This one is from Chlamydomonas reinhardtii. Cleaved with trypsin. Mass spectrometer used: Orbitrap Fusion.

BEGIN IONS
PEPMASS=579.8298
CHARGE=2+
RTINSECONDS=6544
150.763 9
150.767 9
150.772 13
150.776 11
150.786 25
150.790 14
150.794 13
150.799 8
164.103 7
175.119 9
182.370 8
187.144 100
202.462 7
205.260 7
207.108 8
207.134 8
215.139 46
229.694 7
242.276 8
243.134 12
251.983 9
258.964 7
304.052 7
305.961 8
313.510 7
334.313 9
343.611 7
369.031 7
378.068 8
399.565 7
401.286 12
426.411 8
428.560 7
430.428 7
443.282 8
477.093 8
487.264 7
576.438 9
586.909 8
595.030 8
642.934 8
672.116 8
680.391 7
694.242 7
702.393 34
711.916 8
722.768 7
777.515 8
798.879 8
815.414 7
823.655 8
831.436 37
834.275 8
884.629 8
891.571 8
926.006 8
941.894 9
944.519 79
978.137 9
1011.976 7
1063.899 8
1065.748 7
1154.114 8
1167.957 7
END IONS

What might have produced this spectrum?
TIIEWDLLR 98%

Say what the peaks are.
y1 175.12
a2 187.14
b2 215.14
y3 401.29
y5 702.39
y6 831.44
y7 944.52

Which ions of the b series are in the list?
b2.